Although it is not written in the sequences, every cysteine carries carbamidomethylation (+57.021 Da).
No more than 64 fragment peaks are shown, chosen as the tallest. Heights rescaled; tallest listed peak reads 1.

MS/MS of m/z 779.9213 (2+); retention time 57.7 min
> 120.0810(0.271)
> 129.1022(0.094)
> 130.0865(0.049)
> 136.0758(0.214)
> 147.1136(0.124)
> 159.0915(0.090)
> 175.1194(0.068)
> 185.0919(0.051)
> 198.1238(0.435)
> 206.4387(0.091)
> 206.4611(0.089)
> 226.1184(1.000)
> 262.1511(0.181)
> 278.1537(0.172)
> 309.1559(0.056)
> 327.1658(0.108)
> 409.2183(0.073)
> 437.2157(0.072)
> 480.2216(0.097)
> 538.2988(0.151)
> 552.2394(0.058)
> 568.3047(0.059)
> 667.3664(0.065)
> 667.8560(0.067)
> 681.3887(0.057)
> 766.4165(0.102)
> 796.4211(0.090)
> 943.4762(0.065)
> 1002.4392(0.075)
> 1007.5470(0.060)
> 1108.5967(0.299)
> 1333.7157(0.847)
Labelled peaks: 147.1136 -> y1 | 278.1537 -> y2 | 538.2988 -> y4 | 766.4165 -> y6 | 1007.5470 -> y8 | 1108.5967 -> y9 | 1333.7157 -> y11 | 667.3664 -> y11²⁺ | 226.1184 -> b2 | 129.1022 -> y1-H2O | 130.0865 -> y1-NH3 | 198.1238 -> a2 | 309.1559 -> int PQT-H2O | 327.1658 -> int PQT | 568.3047 -> int PQTLQ | 681.3887 -> int PQTLQL | 120.0810 -> F immonium
Sequence: PQPQTLQLDFLMK (confidence 0.99)
Mods: none
Chemical formula: C71H115N17O20S
Bond coverage: 7 of 12
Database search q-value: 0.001
Source protein: Dynactin subunit 6 (DCTN6, O00399)
Position in protein: 157-169
Measured neutral mass: 1557.828 Da
Order not fixed by the main ion series: P1-Q2, P3-Q4, L6-Q7, L8-D9, F10-L11

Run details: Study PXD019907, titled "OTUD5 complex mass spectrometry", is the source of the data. Source species: Homo sapiens. Sample details: strain: Hep3B; material: nuclear extract; genotype: stable Flag-OTUD5 overexpression; treatment: bait: Flag-OTUD5; medium: DMEM with 10% FBS; extract: anti-Flag M2 immunoprecipitation. Peptides were produced with trypsin as the protease. The measurements used Q Exactive HF as the mass spectrometer and HCD for fragmentation.